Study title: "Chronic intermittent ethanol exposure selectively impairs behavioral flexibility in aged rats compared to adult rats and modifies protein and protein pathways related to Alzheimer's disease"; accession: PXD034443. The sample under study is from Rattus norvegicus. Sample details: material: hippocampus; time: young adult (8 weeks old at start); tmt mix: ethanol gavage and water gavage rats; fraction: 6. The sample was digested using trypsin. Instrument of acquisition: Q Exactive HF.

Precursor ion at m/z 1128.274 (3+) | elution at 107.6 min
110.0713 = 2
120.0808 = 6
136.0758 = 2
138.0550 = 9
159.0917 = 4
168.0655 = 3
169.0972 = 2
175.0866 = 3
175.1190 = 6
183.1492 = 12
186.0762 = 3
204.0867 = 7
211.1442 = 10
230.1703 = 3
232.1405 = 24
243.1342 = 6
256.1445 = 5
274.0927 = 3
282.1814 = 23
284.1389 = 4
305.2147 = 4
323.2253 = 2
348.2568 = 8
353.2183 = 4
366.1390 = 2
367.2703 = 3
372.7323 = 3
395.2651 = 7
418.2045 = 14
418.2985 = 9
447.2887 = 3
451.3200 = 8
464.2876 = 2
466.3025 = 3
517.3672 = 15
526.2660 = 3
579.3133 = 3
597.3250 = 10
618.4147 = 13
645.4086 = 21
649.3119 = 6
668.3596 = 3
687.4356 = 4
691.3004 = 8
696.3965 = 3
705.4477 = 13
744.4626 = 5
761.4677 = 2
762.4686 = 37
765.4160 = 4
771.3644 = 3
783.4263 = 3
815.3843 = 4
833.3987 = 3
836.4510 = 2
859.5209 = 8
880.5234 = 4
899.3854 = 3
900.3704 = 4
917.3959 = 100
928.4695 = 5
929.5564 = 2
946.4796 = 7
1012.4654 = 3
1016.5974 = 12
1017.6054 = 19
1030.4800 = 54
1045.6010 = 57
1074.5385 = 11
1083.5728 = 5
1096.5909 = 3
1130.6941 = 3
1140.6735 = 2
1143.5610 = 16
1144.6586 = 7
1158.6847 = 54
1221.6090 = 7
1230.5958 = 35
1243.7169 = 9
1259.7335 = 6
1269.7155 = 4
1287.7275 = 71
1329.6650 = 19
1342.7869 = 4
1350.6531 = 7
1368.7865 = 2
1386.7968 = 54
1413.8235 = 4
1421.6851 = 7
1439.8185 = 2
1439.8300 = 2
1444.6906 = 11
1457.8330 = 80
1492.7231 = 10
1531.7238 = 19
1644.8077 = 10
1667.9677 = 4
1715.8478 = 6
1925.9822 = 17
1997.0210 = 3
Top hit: [TMTpro]-LVTSGPWLEVAPIALSDVSIIPESADAN[Deamidated]GR (confidence 98%)
Modified residues: a TMTpro tag on the N-terminus and deamidation on N28 | Chemical formula: C145[13C]7H245N35[15N]2O49 | Cleavages seen: 24 of 29 | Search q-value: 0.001 | From protein: Tectonin beta-propeller repeat-containing protein 1 (Tecpr1, Q3ZBA0) | Location: 925-954 | Organism: Rattus norvegicus | Order not fixed by the main ion series: P12-I13, P22-E23, S24-D26, A27-N28
Peak annotations: imm. W = 159.0917; internal-AP = 169.0972; y1 = 175.1190; internal-PI-CO = 183.1492; internal-PI = 211.1442; y2 = 232.1405; internal-LE = 243.1342; internal-PW-CO = 256.1445; internal-API = 282.1814; internal-PW = 284.1389; tag ion = 305.2147; internal-APIA = 353.2183; internal-PIAL = 395.2651; y4 = 418.2045; b1 = 418.2985; b2 = 517.3672; internal-PWLE = 526.2660; internal-PIALSD = 597.3250; b3 = 618.4147; b4-H2O = 687.4356; y7 = 691.3004; b4 = 705.4477; b5-H2O = 744.4626; b5 = 762.4686; b6 = 859.5209; y9-H2O = 899.3854; y9-NH3 = 900.3704; y9 = 917.3959; y10-H2O = 1012.4654; a7 = 1017.6054; y10 = 1030.4800; b7 = 1045.6010; a8 = 1130.6941; b8-H2O = 1140.6735; y11 = 1143.5610; b8 = 1158.6847; y12 = 1230.5958; a9 = 1259.7335; b9-H2O = 1269.7155; b9 = 1287.7275; y13 = 1329.6650; b10-H2O = 1368.7865; b10 = 1386.7968; b11-H2O = 1439.8185; y14 = 1444.6906; b11 = 1457.8330; y15 = 1531.7238; y16 = 1644.8077; b13 = 1667.9677; y17 = 1715.8478; y19 = 1925.9822; y20 = 1997.0210